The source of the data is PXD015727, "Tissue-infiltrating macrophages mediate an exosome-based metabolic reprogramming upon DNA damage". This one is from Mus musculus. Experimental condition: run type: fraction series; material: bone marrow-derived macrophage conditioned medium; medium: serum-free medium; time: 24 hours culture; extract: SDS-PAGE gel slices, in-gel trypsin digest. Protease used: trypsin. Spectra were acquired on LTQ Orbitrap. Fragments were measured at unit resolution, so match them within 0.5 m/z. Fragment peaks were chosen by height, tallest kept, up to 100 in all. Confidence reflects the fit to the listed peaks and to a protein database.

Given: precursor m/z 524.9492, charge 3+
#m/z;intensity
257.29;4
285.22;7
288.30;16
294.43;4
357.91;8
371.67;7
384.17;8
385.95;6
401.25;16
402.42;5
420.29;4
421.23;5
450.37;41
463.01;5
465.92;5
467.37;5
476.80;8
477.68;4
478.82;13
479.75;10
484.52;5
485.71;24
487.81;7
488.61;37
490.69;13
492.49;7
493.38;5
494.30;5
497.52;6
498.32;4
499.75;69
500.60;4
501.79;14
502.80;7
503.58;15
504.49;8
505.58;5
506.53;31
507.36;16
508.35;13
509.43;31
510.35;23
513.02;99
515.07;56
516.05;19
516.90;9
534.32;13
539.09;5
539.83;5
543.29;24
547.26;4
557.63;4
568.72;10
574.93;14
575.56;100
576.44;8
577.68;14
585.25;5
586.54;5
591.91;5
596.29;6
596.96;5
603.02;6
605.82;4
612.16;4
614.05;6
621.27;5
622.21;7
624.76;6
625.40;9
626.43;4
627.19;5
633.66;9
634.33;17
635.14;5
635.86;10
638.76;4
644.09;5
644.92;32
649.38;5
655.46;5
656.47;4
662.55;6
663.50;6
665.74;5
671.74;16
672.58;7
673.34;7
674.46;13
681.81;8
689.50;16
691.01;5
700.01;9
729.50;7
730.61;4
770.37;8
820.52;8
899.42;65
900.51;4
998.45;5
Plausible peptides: {"(cam)-NLRDVDEVSSLLR": "65%"}
Observed mass: 1571.826 Da
Assignments: y2+ 288.30, y3+ 401.25, y4+ 488.61, y5+ 575.56, y6+ 674.46, y9++ 509.43, y11++ 644.92, b2+ 285.22, b5+ 655.46, b6+ 770.37, b7+ 899.42, b7++ 450.37, b8+ 998.45, b8++ 499.75, b9++ 543.29, b12++ 700.01, b9-H2O++ 534.32, b11-H2O++ 634.33, y5+ iso1 576.44, b7+ iso1 900.51